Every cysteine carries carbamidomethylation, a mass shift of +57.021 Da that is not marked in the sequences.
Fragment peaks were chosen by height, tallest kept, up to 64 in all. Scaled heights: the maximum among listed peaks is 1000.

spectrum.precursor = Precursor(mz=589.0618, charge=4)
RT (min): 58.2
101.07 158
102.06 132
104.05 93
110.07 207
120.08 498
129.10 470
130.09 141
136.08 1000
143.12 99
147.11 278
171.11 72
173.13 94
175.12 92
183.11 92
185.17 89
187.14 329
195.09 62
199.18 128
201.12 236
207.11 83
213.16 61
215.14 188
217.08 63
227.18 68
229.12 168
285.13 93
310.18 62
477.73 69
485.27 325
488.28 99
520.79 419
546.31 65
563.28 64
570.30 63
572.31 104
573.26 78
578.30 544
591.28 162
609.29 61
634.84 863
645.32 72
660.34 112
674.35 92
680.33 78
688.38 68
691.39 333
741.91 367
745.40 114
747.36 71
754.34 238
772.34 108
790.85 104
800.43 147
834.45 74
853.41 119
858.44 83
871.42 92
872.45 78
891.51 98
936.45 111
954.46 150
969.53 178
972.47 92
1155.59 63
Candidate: ETSKYYVTIIDAPGHRDFIK [90%]
Mods: none
Elemental formula: C108H165N27O32
Calculated mass: 2352.2114 Da
Precursor error: +2.8 ppm
Share of listed intensity explained: 74%
Bond coverage: 8 of 19
Measured neutral mass: 2352.218 Da
Residues whose order the peaks leave open: E1-Y5, Y6-V7, P13-I19
Peak identities: 147.11 y1+, 969.53 y8+, 485.27 y8++, 520.79 y9++, 1155.59 y10+, 578.30 y10++, 634.84 y11++, 691.39 y12++, 741.91 y13++, 609.29 b5+, 871.42 b7+, 972.47 b8+, 129.10 y1-H2O+, 130.09 y1-NH3+, 591.28 b5-H2O+, 754.34 b6-H2O+, 853.41 b7-H2O+, 954.46 b8-H2O+, 477.73 b8-H2O++, 102.06 a1+, 173.13 internal-VT-CO, 183.11 internal-VT-H2O, 187.14 internal-TI-CO, 195.09 internal-GH, 199.18 internal-II-CO, 201.12 internal-VT, 215.14 internal-TI, 227.18 internal-II, 229.12 internal-ID, 110.07 immonium H, 120.08 immonium F, 136.08 immonium Y

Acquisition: Species sampled: Homo sapiens. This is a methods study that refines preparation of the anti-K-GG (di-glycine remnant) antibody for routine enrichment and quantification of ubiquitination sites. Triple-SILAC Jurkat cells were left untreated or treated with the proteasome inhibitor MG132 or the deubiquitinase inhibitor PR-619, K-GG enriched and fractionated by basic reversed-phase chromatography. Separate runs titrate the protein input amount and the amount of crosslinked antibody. Experimental condition: extract: K-GG peptide immunoprecipitation. Fragmented using HCD.